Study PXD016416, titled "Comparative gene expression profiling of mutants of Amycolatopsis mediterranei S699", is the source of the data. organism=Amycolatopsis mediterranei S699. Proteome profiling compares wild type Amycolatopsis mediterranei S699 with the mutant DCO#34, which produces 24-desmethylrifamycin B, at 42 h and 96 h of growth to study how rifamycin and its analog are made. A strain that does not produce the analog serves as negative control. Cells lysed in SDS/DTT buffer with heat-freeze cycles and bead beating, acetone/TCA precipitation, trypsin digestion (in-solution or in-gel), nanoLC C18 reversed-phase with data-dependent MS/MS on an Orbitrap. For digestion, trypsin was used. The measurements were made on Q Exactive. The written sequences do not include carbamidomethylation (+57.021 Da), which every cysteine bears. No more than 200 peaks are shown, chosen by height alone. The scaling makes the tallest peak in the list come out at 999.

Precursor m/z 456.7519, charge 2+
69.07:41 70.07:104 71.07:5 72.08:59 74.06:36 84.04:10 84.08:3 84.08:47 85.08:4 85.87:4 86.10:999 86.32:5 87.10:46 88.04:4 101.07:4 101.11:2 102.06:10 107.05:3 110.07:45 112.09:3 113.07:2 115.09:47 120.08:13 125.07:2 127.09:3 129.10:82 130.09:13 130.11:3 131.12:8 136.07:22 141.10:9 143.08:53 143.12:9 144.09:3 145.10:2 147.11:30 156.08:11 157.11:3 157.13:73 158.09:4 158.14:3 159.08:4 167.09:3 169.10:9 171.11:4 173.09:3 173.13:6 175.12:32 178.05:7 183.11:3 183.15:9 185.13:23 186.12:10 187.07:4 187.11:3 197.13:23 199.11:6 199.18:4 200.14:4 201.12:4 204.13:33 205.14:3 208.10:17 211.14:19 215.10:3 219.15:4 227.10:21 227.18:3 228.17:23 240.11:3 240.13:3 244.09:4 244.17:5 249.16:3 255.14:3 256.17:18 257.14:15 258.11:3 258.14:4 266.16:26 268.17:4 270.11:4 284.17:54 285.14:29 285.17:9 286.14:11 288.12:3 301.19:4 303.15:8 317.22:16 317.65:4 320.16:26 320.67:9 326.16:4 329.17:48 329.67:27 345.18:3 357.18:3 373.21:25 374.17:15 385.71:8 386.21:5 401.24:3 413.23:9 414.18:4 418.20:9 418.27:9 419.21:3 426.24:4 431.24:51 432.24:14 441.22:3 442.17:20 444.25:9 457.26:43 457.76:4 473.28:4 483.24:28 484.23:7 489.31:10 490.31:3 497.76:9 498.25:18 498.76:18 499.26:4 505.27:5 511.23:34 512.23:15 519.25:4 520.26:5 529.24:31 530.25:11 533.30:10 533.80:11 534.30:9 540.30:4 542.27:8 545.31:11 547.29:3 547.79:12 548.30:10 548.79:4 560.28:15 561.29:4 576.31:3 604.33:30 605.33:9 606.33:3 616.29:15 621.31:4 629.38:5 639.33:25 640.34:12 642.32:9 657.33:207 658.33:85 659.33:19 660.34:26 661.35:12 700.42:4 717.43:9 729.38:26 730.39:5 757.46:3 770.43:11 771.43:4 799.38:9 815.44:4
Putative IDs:
- AAIPEFHK - 0.99
Modifications: none; Error: +3.0 ppm; Bond coverage: 6 of 7; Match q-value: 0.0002; Protein: Protein translocase subunit SecA (secA, A0A9R0NSB5); Protein positions: 708-715; Organism: Amycolatopsis mediterranei
Peak assignments: 70.07 (imm. P) | 71.07 (imm. P M+1) | 84.04 (imm. E-H2O) | 84.08 (imm. K-NH3) | 85.08 (imm. K-NH3 M+1) | 86.10 (imm. L/I) | 87.10 (imm. L/I M+1) | 101.11 (imm. K) | 102.06 (imm. E) | 110.07 (imm. H) | 115.09 (a2) | 120.08 (imm. F) | 125.07 (b2-H2O) | 129.10 (y1-H2O) | 130.09 (y1-NH3) | 130.11 (y1-H2O M+1) | 143.08 (b2) | 144.09 (b2 M+1) | 147.11 (y1) | 157.13 (int. AI-CO) | 158.14 (int. AI-CO M+1) | 183.15 (int. IP-CO) | 185.13 (int. AI) | 211.14 (int. IP) | 227.10 (int. PE) | 228.17 (a3) | 256.17 (b3) | 257.14 (int. FH-CO) | 258.14 (int. FH-CO M+1) | 266.16 (y2-H2O) | 284.17 (y2) | 285.14 (int. FH) | 285.17 (y2 M+1) | 286.14 (int. FH M+1) | 320.16 (y5-H2O++) | 320.67 (y5-H2O++ M+1) | 329.17 (y5++) | 329.67 (y5++ M+1) | 385.71 (y6++) | 386.21 (y6++ M+1) | 413.23 (y3-H2O) | 431.24 (y3) | 432.24 (y3 M+1) | 511.23 (int. PEFH) | 512.23 (int. PEFH M+1) | 542.27 (y4-H2O) | 560.28 (y4) | 561.29 (y4 M+1) | 639.33 (y5-H2O) | 657.33 (y5) | 658.33 (y5 M+1) | 659.33 (y5 M+2)